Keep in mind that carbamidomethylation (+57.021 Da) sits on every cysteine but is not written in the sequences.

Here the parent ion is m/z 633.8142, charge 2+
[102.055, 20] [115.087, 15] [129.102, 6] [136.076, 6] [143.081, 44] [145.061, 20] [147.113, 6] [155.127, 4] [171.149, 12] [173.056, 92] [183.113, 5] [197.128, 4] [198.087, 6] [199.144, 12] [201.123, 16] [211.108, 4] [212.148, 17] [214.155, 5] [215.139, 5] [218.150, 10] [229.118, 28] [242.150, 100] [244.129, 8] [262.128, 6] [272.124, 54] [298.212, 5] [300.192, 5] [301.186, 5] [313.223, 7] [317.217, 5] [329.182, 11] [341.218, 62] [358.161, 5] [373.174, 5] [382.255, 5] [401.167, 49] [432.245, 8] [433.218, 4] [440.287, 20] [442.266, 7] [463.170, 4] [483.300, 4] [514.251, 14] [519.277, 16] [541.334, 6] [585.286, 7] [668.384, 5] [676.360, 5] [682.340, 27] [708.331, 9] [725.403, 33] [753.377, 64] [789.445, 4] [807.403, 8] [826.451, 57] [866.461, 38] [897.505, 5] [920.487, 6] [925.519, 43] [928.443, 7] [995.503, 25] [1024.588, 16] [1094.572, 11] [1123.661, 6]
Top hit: [Carbamyl]-EVEIAYSDVAK [99%]
Mods: carbamylation on the N-terminus; Elemental formula: C55H87N13O21; Mass error: -0.1 ppm; Share of listed intensity explained: 48%; Bond coverage: 10 of 10; Residues the ladder does not order: none
Peak labels:
  147.113 y1
  218.150 y2
  317.217 y3
  432.245 y4
  519.277 y5
  682.340 y6
  753.377 y7
  866.461 y8
  995.503 y9
  1094.572 y10
  173.056 b1
  272.124 b2
  401.167 b3
  514.251 b4
  585.286 b5
  129.102 y1-H2O
  201.123 y2-NH3
  300.192 y3-NH3
  145.061 a1
  244.129 a2
  373.174 a3
  211.108 internal-VE-H2O
  229.118 internal-VE
  102.055 immonium E
  136.076 immonium Y

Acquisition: The sample analysed here came from Homo sapiens. Recorded for this sample: material: cells; strain: 143B.TK- and its rho0 derivative (mixed); method: SILAC labelling, Q Exactive; silac mix: rho0 cells versus parental 143B.TK- cells. The digestion used trypsin. The technique used to fragment the peptides was HCD.